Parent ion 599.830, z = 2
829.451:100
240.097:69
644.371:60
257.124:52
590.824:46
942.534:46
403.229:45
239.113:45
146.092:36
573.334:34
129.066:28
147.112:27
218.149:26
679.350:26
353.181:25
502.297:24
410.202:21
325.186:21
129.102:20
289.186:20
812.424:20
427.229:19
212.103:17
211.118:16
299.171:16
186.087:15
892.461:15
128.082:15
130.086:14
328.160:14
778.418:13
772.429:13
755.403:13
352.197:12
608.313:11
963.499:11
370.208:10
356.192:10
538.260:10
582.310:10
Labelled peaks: 829.451 [y9], 240.097 [b2-NH3], 644.371 [y7], 257.124 [b2], 590.824 [precursor-H2O++], 942.534 [y10], 403.229 [y4], 239.113 [b2-H2O], 573.334 [y6], 147.112 [y1], 218.149 [y2], 679.350 [b7-H2O], 353.181 [b3-NH3], 502.297 [y5], 410.202 [b4-NH3], 129.102 [y1-H2O], 289.186 [y3], 812.424 [y9-NH3], 427.229 [b4], 299.171 [int(QIG)], 186.087 [int(GQ)], 892.461 [b9-H2O], 130.086 [y1-NH3], 328.160 [int(GQAA)], 778.418 [b8-H2O], 772.429 [y8], 755.403 [y8-NH3], 352.197 [b3-H2O], 608.313 [b6-H2O], 963.499 [b10-H2O], 370.208 [b3], 356.192 [int(AAVN)], 538.260 [b5-NH3]
Possible sequences:
* QQIGQAAVNAAK - almost certain, 99%
Mods: none
Elemental formula: C50H87N17O17
Calculated monoisotopic mass: 1197.6466 Da
Matched intensity: 86%
Bond coverage: 10 of 11
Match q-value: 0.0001
From protein: Methylcrotonoyl-CoA carboxylase subunit alpha, mitochondrial (AXG93_3437s1140, A0A176W0T2)
Measured neutral mass: 1197.645 Da

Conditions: Biological source: Marchantia polymorpha. The peptides come from proteins digested with trypsin. Run on Orbitrap Exploris 480, fragmented with HCD.